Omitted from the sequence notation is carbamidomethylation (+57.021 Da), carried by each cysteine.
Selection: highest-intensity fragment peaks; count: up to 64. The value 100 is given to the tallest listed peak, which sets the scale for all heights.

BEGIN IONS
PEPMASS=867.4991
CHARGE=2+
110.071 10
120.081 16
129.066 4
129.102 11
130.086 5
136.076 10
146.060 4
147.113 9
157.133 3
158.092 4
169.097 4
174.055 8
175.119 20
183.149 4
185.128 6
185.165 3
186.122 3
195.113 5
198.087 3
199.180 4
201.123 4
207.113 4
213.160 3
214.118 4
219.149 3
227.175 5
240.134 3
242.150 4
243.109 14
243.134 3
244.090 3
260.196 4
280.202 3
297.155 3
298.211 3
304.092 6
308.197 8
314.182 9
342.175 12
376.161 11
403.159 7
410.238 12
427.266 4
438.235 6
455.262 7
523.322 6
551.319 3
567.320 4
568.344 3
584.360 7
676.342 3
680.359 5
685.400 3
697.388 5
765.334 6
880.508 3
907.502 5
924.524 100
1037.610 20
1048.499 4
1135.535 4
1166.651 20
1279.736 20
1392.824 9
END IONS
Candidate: GANVLLELPAATPALQR
Assignment confidence: near certain, 99%
Modifications: none
Molecular formula: C77H132N22O23
Monoisotopic mass: 1732.9836 Da
Intensity explained: 65%
Measured neutral mass: 1732.984 Da
Order not shown by the fragments: G1-A2, P9-A11, T12-Q16
Fragment annotation: 129.07 is b2; 157.13 is int AL-28; 158.09 is y1-17; 169.10 is int PA; 175.12 is y1; 185.13 is int AL; 185.17 is int VL-28; 186.12 is int NV-28; 199.18 is int LL-28; 213.16 is int VL; 214.12 is int NV; 227.18 is int LL; 240.13 is int PAA; 242.15 is int LQ; 243.11 is b3; 243.13 is int LE; 314.18 is a4; 342.18 is b4; 410.24 is int PALQ; 427.27 is a5; 438.24 is b5-17; 455.26 is b5; 551.32 is b6-17; 567.32 is y5-17; 568.34 is b6; 680.36 is b7-17; 685.40 is y6; 697.39 is b7; 907.50 is y9-17; 924.52 is y9; 1037.61 is y10; 1166.65 is y11; 1279.74 is y12; 1392.82 is y13

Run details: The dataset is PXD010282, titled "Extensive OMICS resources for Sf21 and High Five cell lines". Species listed for the study: Spodoptera frugiperda and Trichoplusia ni. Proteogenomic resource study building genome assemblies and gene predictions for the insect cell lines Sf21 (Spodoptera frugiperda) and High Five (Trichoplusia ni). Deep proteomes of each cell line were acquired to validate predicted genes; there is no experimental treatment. Recorded for this sample: strain: Sf21; material: cells; extract: tryptic peptides, high pH reversed-phase prefractionated; method: MaxQuant Andromeda peak list, HCD FTMS. The protease here was trypsin. Fragment peaks have been charge-reduced to 1+ wherever their charge could be determined.